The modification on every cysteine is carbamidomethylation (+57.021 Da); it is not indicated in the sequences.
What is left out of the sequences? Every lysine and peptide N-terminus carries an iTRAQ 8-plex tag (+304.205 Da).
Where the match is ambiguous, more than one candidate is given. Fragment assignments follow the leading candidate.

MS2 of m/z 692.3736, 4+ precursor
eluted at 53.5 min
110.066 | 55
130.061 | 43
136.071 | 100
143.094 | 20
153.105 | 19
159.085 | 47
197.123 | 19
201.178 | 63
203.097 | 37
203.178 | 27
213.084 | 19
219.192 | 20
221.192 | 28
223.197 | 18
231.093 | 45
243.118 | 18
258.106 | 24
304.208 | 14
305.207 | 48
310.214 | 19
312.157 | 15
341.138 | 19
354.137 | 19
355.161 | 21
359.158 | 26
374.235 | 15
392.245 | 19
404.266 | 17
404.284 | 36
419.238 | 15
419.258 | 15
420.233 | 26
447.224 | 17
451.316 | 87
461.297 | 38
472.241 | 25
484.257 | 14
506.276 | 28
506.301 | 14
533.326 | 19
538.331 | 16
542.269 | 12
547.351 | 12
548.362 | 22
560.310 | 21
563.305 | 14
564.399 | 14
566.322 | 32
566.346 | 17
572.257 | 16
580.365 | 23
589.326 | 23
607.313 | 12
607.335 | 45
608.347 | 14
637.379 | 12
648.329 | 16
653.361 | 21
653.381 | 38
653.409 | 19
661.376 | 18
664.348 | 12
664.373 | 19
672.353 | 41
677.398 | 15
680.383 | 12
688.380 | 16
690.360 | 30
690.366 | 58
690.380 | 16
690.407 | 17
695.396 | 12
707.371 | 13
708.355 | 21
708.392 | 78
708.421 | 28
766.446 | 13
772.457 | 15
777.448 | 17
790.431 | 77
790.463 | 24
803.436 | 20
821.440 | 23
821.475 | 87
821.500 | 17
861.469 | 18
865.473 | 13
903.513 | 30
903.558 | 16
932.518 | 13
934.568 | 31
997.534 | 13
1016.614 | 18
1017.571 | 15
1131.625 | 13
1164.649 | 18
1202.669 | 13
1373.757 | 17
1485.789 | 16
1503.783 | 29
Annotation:
451.316 → y_1
566.346 → y_2
653.381 → y_3
790.431 → y_4
903.513 → y_5
1016.614 → y_6
1131.625 → y_7
566.322 → y_7++
1202.669 → y_8
1503.783 → y_11
392.245 → b_1
607.335 → b_3
708.392 → b_4
821.475 → b_5
934.568 → b_6
1164.649 → b_8
1485.789 → y_11-H2O
589.326 → b_3-H2O
690.366 → b_4-H2O
1017.571 → b_7-H2O
258.106 → AAD internal
359.158 → TAAD internal
Possible sequences: {"SNTTILTEVETAADILHSDK": "99%"}
Modified residues: only the fixed ones; Molecular formula: C105[13C]14H200N30[15N]2O42; Calculated monoisotopic mass: 2765.4908 Da; Precursor error: -9.2 ppm; Share of listed intensity explained: 31%; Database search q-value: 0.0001; From protein: Agenet domain-containing protein (Ahy_B05g078990, A0A444Z8R7); Residues: 245-264; Taxon: Arachis hypogaea; Measured neutral mass: 2765.465 Da; Order taken from the database: N2-T3, T7-E8, E10-A12

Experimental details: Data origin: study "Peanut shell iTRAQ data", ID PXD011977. Sample source (organism): Arachis hypogaea. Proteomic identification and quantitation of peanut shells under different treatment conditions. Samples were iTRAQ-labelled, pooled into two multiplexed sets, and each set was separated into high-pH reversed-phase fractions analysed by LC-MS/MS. Sample conditions: run type: fraction series; material: shell; extract: high-pH reversed-phase peptide fraction; itraq channels: mixed treatment conditions. Protein digestion was performed with trypsin. What were the spectra measured on? TripleTOF 5600.